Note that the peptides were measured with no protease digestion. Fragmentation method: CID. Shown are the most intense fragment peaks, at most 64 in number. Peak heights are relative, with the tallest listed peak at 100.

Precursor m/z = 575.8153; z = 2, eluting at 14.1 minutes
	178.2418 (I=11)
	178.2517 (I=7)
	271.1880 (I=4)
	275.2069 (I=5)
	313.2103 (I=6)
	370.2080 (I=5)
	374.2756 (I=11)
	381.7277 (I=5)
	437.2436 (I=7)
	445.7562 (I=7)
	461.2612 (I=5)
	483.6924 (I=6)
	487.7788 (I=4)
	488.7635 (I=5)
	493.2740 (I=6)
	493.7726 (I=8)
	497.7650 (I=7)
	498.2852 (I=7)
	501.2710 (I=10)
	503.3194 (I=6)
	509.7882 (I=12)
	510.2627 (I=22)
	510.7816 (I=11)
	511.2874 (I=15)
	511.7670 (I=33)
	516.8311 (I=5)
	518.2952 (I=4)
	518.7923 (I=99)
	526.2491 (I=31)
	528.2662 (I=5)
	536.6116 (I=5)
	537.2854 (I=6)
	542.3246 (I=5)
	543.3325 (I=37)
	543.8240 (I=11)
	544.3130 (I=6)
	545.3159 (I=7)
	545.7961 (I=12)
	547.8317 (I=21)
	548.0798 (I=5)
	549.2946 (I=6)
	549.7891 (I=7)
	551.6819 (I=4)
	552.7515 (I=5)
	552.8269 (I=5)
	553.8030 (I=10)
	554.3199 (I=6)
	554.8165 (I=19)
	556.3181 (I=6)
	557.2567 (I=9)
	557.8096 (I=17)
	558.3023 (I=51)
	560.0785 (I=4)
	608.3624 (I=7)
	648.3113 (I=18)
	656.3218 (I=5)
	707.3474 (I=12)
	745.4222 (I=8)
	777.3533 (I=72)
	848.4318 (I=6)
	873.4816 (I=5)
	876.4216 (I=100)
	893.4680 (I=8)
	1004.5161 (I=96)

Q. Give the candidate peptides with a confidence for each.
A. TRFNEEVKK
How sure: 99%
Other contenders: nothing close

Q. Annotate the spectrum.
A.
  275.2069 y2
  374.2756 y3
  503.3194 y4
  648.3113 b5
  777.3533 b6
  848.4318 a7
  876.4216 b7
  893.4680 y7
  1004.5161 b8

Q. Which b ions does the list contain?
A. b5, b6, b7 and b8.

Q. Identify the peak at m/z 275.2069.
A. The ion at m/z 275.2069 is y2, corresponding to the last 2 residues (KK), charge 1+.